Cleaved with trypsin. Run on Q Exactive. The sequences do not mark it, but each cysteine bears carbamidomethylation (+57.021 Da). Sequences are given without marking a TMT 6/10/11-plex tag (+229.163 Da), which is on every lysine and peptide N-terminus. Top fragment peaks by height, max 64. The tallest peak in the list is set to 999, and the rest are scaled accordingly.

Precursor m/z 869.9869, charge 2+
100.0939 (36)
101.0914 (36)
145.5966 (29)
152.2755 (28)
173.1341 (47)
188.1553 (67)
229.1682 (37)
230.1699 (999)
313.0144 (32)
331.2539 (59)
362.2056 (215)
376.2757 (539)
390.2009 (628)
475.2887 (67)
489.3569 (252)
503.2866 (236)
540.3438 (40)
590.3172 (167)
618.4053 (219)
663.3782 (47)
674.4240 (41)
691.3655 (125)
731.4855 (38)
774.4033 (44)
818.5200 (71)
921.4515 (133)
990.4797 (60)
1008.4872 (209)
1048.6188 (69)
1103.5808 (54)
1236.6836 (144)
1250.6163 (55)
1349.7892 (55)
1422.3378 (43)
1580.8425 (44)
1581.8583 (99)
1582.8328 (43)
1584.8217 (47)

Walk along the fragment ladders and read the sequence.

At charge 2+, a precursor m/z of 869.9869 gives a neutral mass of 1737.959 Da.

y series from the C-terminal end, starting value H2O + H+ (19.018):
y1 376.2757: +357.2579 = K(+229.16)
y2 489.3569: +113.0812 = L/I
y3 618.4053: +129.0484 = E
y4 731.4855: +113.0802 = L/I
y5 818.5200: +87.0345 = S
y7 1048.6188: +230.0988 = a mass that would fit E + T, or M + V
y9 1236.6836: +188.0648 = a mass that would fit G + M, or S + T
The whole peptide (MH+) lies 502.28 above the last y ion, matching a mass that would fit C(+57.02) + L/I, or S + W, after taking off the terminal +229.16

b series (read from the N-terminus; start 1.007, a proton):
b1 390.2009: +389.1936 = C(+57.02) with the terminal +229.16
b2 503.2866: +113.0857 = L/I
b3 590.3172: +87.0306 = S
b4 691.3655: +101.0483 = T
b6 921.4515: +230.0860 = a mass that would fit E + T
b7 1008.4872: +87.0357 = S
b9 1250.6163: +242.1291 = a mass that would fit E + L/I
From the last b ion up to MH+ less water: 470.34 = a mass that would fit K(+229.16) + L/I

Putting the steps together: CLST(230.0860 Da)SLELK. This is not a full sequence. I and L are not distinguished.

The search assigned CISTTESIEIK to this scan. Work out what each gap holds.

TE weighs 230.090, for the gap of 230.0860.
Calculated mass 1737.959 Da; observed 1737.959 Da.

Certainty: very high
Fragment ions: 230.1699 -> intact tag | 362.2056 -> a1 | 376.2757 -> y1 | 390.2009 -> b1 | 475.2887 -> a2 | 489.3569 -> y2 | 503.2866 -> b2 | 590.3172 -> b3 | 618.4053 -> y3 | 691.3655 -> b4 | 731.4855 -> y4 | 774.4033 -> b5-H2O | 818.5200 -> y5 | 921.4515 -> b6 | 990.4797 -> b7-H2O | 1008.4872 -> b7 | 1048.6188 -> y7 | 1236.6836 -> y9 | 1250.6163 -> b9